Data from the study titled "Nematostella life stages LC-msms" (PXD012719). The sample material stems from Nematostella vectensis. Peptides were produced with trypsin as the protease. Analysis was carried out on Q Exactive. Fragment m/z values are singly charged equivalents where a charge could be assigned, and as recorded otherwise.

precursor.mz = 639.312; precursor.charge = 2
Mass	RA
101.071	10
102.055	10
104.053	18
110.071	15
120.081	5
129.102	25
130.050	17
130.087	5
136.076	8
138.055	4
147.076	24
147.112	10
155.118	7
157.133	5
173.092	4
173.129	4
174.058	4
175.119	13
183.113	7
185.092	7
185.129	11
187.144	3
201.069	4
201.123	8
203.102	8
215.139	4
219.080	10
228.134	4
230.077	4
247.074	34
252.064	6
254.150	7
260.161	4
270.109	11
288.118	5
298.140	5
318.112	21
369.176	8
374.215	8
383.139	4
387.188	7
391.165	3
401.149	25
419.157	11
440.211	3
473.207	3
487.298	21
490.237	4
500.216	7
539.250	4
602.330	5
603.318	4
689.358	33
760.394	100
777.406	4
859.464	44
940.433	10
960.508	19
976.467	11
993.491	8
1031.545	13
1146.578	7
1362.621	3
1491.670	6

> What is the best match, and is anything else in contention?
MDATVASDIAQR (firm, 99%)

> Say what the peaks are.
760.394 y7; 859.464 y8; 247.074 b2; 689.358 y6; 401.149 b4-H2O; 487.298 y4; 318.112 b3; 960.508 y9; 104.053 immonium M; 175.119 y1; 1031.545 y10; 270.109 internal-DAT-H2O; 419.157 b4; 185.129 internal-IA; 219.080 a2; 101.071 immonium Q; 201.123 internal-TV; 374.215 y3; 183.113 internal-TV-H2O; 500.216 b5-H2O; 387.188 internal-DATV; 1146.578 y11; 602.330 y5; 157.133 internal-IA-CO; 288.118 internal-DAT; 173.129 internal-TV-CO; 173.092 internal-AT; 391.165 a4

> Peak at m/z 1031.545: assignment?
m/z 1031.545 is due to y10, that is, the last 10 residues (ATVASDIAQR), charge 1+.